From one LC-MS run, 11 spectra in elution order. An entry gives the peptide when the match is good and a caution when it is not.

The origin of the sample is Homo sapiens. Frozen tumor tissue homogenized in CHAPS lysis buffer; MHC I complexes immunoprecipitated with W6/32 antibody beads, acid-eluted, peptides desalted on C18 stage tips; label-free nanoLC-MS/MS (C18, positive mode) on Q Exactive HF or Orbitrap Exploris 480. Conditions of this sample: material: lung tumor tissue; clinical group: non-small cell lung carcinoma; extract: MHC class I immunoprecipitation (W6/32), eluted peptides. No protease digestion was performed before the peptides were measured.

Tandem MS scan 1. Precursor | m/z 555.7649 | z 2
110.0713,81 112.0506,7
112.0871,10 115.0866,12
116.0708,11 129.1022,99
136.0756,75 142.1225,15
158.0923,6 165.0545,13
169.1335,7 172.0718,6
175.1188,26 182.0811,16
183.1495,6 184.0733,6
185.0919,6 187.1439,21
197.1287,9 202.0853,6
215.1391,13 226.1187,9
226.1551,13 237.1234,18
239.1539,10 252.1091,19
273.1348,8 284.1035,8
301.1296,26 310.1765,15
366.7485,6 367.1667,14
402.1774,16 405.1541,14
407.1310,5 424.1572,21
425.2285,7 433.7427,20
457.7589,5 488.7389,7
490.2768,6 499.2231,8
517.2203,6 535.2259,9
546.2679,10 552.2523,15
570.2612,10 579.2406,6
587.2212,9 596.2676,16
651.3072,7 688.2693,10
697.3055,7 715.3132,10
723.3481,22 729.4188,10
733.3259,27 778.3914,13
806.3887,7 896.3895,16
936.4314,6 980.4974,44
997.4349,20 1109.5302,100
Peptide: ITYHNGDKY (0.98)
Formula: C50H71N13O16 | Backbone bonds with an ion: 6 of 8 | Species: Homo sapiens
Peak labels:
m/z 182.0811: y1
m/z 310.1765: y2
m/z 596.2676: y5
m/z 733.3259: y6
m/z 367.1667: y6^2+
m/z 896.3895: y7
m/z 997.4349: y8
m/z 499.2231: y8^2+
m/z 215.1391: b2
m/z 579.2406: y5-NH3
m/z 715.3132: y6-H2O
m/z 197.1287: b2-H2O
m/z 187.1439: a2
m/z 402.1774: int TYH
m/z 424.1572: int HNGD
m/z 110.0713: H immonium
m/z 136.0756: Y immonium

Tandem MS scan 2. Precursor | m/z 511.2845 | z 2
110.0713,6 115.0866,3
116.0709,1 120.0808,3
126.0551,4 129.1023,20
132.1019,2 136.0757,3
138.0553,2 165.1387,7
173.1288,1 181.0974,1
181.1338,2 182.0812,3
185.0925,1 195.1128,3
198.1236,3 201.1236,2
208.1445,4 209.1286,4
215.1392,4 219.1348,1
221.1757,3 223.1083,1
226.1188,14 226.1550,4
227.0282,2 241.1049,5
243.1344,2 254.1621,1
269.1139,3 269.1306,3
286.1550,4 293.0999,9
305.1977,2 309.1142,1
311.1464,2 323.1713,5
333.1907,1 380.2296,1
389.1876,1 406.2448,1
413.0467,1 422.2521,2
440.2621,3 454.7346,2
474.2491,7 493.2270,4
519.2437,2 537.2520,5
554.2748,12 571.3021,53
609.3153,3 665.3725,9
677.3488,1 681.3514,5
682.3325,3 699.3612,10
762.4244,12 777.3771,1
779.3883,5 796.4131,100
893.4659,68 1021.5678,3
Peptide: KPPQPPARM (0.98)
Formula: C45H76N14O11S | Backbone bonds with an ion: 5 of 8 | Species: Homo sapiens
Peak labels:
m/z 474.2491: y4
m/z 571.3021: y5
m/z 286.1550: y5^2+
m/z 699.3612: y6
m/z 796.4131: y7
m/z 893.4659: y8
m/z 226.1550: b2
m/z 554.2748: y5-NH3
m/z 682.3325: y6-NH3
m/z 779.3883: y7-NH3
m/z 208.1445: b2-H2O
m/z 209.1286: b2-NH3
m/z 305.1977: b3-H2O
m/z 1021.5678: parent
m/z 195.1128: int PP
m/z 198.1236: int PQ-CO
m/z 226.1188: int PQ
m/z 323.1713: int PPQ
m/z 422.2521: int PPAR

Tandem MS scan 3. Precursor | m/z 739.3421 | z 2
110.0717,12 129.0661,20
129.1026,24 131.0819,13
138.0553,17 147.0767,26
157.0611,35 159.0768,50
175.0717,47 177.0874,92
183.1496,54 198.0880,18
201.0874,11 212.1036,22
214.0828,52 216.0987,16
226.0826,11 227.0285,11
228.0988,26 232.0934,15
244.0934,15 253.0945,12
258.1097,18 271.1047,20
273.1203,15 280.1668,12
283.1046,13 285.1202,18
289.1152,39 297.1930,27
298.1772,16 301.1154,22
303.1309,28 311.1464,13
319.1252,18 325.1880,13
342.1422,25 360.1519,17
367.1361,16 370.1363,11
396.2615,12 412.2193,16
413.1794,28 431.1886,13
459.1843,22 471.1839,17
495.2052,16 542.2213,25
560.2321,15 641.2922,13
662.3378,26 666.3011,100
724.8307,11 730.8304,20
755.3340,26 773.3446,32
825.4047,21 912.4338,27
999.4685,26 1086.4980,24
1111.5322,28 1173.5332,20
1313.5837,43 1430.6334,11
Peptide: QNDLTAEVAGSSQTG (0.55)
Peak labels:
m/z 177.0874: y2
m/z 999.4685: b10
m/z 1086.4980: b11
m/z 1173.5332: b12
m/z 159.0768: y2-H2O
m/z 226.0826: b2-NH3
m/z 755.3340: b7-NH3
m/z 730.8304: parent-NH3^2+

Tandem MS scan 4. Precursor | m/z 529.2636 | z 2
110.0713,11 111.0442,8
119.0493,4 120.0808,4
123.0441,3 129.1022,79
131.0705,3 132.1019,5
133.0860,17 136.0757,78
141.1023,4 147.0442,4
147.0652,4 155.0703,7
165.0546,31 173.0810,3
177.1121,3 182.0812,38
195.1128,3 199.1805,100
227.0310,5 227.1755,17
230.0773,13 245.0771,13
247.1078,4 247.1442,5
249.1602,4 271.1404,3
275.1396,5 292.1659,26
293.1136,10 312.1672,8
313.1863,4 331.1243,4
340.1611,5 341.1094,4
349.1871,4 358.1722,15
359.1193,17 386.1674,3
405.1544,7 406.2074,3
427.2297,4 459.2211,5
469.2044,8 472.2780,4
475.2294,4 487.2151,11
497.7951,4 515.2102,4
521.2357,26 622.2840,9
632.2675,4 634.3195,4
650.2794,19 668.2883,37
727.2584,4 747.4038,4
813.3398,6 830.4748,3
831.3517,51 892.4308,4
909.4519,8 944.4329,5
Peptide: LIYKGGDEY (0.95)
Formula: C49H72N10O16 | Backbone bonds with an ion: 5 of 8 | Species: Homo sapiens
Peak labels:
m/z 182.0812: y1
m/z 668.2883: y6
m/z 831.3517: y7
m/z 944.4329: y8
m/z 227.1755: b2
m/z 747.4038: b7
m/z 293.1136: y2-H2O
m/z 650.2794: y6-H2O
m/z 813.3398: y7-H2O
m/z 199.1805: a2
m/z 230.0773: int GGD
m/z 245.0771: int DE
m/z 292.1659: int YK
m/z 349.1871: int YKG
m/z 358.1722: int KGGD
m/z 359.1193: int GGDE
m/z 406.2074: int YKGG
m/z 136.0757: Y immonium

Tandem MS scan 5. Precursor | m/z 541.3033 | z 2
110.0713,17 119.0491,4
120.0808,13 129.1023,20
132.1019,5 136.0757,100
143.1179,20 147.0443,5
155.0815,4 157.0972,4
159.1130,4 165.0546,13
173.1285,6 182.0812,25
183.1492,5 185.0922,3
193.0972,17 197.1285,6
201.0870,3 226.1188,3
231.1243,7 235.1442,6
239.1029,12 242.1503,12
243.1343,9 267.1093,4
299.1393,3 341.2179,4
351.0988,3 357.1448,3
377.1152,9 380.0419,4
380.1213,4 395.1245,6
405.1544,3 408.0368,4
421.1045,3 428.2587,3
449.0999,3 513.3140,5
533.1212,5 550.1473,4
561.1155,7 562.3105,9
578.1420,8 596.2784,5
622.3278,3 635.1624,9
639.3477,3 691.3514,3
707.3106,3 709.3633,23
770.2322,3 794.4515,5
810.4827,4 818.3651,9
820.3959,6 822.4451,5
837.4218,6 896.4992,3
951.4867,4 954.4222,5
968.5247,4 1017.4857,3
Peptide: LSNKHELQL (0.95)
Formula: C47H80N14O15 | Backbone bonds with an ion: 5 of 8 | Species: Homo sapiens
Peak labels:
m/z 132.1019: y1
m/z 639.3477: y5
m/z 968.5247: y8
m/z 709.3633: b6
m/z 822.4451: b7
m/z 242.1503: y2-H2O
m/z 243.1343: y2-NH3
m/z 622.3278: y5-NH3
m/z 951.4867: y8-NH3
m/z 562.3105: b5-H2O
m/z 691.3514: b6-H2O
m/z 173.1285: a2
m/z 794.4515: a7
m/z 110.0713: H immonium

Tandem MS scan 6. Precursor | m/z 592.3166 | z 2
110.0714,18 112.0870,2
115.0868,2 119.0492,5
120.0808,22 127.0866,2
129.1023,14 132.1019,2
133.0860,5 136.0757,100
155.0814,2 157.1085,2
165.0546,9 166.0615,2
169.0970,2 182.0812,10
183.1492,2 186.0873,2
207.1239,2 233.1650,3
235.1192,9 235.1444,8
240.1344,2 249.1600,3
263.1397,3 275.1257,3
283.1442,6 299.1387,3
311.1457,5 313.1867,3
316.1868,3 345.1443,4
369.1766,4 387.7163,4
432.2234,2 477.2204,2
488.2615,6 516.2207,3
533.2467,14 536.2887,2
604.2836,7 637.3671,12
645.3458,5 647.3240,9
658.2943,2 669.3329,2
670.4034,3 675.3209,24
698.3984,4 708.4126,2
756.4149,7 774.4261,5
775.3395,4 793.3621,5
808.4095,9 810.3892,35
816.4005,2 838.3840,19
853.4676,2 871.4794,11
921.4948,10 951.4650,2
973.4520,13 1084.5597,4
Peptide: VYIYGRHLY (0.95)
Formula: C58H82N14O13 | Backbone bonds with an ion: 6 of 8 | Species: Homo sapiens
Peak labels:
m/z 182.0812: y1
m/z 432.2234: y3
m/z 645.3458: y5
m/z 808.4095: y6
m/z 921.4948: y7
m/z 1084.5597: y8
m/z 263.1397: b2
m/z 235.1444: a2
m/z 110.0714: H immonium
m/z 112.0870: R-NH3 immonium
m/z 136.0757: Y immonium

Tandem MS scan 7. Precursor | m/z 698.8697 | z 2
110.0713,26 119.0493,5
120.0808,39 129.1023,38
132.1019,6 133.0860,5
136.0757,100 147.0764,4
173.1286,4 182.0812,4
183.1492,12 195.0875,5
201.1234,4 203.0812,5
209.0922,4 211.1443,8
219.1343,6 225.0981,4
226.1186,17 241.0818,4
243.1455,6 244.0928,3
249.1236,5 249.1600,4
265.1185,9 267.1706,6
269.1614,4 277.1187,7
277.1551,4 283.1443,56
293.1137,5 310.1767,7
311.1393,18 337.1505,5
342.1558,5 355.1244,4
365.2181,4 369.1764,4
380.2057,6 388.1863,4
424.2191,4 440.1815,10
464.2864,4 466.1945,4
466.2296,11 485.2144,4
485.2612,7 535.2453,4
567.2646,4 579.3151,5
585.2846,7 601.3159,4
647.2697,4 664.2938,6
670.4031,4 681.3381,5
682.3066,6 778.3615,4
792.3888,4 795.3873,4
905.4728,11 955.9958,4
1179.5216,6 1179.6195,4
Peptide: LPPGVDPTQVSSSL (0.90)
Formula: C61H101N15O22 | Backbone bonds with an ion: 7 of 13 | Species: Homo sapiens
Peak labels:
m/z 132.1019: y1
m/z 219.1343: y2
m/z 211.1443: b2
m/z 365.2181: b4
m/z 464.2864: b5
m/z 579.3151: b6
m/z 905.4728: b9
m/z 201.1234: y2-H2O
m/z 183.1492: a2
Further peaks fit a co-eluting peptide: YFEYIEENKY, charge 2, m/z 699.32; its peaks: y1 182.0812, y2 310.1767, b2 311.1393, y3 424.2191, b3 440.1815, y5 682.3066, y6 795.3873

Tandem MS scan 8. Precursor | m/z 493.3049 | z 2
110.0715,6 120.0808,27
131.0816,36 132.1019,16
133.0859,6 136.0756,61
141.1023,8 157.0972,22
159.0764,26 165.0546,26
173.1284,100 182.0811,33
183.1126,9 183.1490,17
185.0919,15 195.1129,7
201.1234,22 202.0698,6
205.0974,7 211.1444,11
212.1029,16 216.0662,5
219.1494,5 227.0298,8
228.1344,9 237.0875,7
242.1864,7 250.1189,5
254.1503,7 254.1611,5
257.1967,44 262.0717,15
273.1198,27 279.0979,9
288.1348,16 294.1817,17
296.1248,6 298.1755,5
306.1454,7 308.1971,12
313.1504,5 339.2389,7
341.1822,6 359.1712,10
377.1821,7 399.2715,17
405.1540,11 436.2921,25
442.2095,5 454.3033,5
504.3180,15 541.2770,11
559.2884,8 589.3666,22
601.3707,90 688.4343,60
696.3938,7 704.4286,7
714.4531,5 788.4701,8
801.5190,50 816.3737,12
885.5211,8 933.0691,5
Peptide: SPLVSRLTL (0.80)
Peak labels:
m/z 132.1019: y1
m/z 589.3666: y5
m/z 688.4343: y6
m/z 801.5190: y7
m/z 185.0919: b2
m/z 298.1755: b3
m/z 157.0972: a2
Further peaks fit a co-eluting peptide: SANIPPLKF, charge 2, m/z 493.79; its peaks: b2 159.0764, b3 273.1198, y2 294.1817, y4 504.3180, y5 601.3707, y6 714.4531

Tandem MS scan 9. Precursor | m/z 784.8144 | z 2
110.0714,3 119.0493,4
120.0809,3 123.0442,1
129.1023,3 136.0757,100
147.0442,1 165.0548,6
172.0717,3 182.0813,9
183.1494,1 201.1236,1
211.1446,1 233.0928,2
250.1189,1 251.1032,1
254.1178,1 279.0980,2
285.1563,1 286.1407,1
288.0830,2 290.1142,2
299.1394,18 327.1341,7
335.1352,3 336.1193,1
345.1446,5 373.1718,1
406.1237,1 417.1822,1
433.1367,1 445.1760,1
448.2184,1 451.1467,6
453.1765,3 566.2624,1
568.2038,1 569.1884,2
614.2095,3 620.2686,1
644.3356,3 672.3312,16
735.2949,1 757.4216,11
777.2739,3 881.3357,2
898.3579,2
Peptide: YYYDGDIGNYYY (0.80)
Peak labels:
m/z 182.0813: y1
m/z 345.1446: y2
m/z 327.1341: b2
m/z 777.2739: b6
m/z 299.1394: a2
m/z 172.0717: int GN
m/z 251.1032: int YD-CO
m/z 279.0980: int YD
m/z 285.1563: int IGN
m/z 286.1407: int GDI
m/z 288.0830: int DGD
m/z 335.1352: int GNY
m/z 336.1193: int YDG
m/z 448.2184: int IGNY
m/z 451.1467: int YDGD
m/z 136.0757: Y immonium

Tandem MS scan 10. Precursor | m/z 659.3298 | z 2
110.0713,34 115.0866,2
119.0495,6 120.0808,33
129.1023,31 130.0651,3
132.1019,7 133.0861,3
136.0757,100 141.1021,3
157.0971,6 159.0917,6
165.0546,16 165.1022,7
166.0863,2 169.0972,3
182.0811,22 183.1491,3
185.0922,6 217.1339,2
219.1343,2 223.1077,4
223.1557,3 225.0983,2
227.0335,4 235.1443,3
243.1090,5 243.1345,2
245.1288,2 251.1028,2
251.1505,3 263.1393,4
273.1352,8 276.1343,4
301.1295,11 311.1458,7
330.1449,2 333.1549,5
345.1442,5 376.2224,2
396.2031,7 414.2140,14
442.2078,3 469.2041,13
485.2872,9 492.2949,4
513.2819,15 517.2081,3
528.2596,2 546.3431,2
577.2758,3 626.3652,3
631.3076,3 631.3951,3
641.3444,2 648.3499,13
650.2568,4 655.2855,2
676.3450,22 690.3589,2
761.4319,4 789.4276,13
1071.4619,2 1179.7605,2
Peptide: VYLHYLPSYY (0.95)
Formula: C67H88N12O16 | Backbone bonds with an ion: 7 of 9 | Species: Homo sapiens
Peak labels:
m/z 182.0811: y1
m/z 345.1442: y2
m/z 528.2596: y8^2+
m/z 263.1393: b2
m/z 376.2224: b3
m/z 513.2819: b4
m/z 676.3450: b5
m/z 789.4276: b6
m/z 245.1288: b2-H2O
m/z 235.1443: a2
m/z 485.2872: a4
m/z 648.3499: a5
m/z 761.4319: a6
m/z 157.0971: int PS-CO
m/z 185.0922: int PS
m/z 223.1077: int SY-CO
m/z 223.1557: int LH-CO
m/z 251.1028: int SY
m/z 251.1505: int LH
m/z 273.1352: int HY-CO
m/z 301.1295: int HY
m/z 414.2140: int YLH
m/z 577.2758: int YLHY
m/z 110.0713: H immonium
m/z 136.0757: Y immonium

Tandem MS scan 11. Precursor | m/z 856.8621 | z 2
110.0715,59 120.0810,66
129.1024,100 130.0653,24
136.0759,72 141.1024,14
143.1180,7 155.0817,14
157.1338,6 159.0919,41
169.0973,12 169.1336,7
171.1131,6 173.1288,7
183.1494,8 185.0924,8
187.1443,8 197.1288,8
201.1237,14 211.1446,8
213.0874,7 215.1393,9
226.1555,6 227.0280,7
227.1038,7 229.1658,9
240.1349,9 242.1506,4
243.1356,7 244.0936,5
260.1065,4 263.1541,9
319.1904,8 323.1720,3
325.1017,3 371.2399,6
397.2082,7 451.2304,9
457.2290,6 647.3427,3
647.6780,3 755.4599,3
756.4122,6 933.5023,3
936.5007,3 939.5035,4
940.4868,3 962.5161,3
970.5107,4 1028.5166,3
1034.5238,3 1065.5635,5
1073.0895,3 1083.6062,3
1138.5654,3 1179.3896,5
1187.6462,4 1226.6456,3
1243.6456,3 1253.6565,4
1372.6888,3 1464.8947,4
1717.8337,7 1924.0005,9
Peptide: no reliable match